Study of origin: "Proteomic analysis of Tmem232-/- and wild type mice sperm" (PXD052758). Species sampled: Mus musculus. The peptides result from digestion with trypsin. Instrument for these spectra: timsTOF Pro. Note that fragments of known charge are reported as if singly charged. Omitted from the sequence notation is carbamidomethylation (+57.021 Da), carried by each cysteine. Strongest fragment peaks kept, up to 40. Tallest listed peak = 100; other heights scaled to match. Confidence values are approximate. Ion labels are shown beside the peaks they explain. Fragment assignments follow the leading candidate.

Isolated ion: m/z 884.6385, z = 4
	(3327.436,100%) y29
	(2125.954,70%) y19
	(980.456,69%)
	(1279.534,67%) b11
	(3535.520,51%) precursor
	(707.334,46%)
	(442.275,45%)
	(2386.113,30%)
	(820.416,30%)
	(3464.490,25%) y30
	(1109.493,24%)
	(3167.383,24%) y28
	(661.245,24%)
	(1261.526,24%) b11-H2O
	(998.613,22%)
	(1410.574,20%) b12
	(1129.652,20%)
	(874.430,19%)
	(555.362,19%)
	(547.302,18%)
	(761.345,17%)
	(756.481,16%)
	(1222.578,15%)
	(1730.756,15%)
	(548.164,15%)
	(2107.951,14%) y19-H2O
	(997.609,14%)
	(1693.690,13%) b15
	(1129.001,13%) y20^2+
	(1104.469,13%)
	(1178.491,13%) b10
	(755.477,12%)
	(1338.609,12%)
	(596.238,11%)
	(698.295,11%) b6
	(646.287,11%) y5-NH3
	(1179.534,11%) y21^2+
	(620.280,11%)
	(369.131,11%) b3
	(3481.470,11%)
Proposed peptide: AHCLSEVEHDTMPADLPAIAADFVEDQEVCK and a potassium ion in place of a proton (+37.956 Da), position not fixed by the fragments
Confidence: low, 40%
Other contenders: something else (low, 60%)
Precursor neutral mass: 3534.525 Da